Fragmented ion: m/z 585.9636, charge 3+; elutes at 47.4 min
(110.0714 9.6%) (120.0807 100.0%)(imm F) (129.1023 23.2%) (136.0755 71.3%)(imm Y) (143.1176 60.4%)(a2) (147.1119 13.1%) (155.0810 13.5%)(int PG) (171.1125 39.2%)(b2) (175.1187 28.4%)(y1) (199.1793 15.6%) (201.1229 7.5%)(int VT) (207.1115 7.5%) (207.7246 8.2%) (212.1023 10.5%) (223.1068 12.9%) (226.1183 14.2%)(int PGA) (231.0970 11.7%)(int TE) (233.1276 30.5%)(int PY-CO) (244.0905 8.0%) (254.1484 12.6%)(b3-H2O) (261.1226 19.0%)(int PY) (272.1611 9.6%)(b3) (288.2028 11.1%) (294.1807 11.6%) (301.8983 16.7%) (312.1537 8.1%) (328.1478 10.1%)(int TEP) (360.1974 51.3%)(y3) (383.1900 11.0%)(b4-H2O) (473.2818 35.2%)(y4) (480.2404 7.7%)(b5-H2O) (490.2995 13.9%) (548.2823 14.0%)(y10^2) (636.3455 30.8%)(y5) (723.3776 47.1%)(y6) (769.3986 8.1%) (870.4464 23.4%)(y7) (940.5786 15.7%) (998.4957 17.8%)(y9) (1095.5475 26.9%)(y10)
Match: AVTEPYPGAFSYLGQR
Conf.: 0.99
Other candidates: none
Calculated mass: 1754.8628 Da
Explained intensity: 78%
Order not fixed by the main ion series: A1-V2, E4-Y6, G8-A9, G14-Q15

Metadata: Proteins were proteolysed with trypsin. Instrument: Q Exactive, HCD.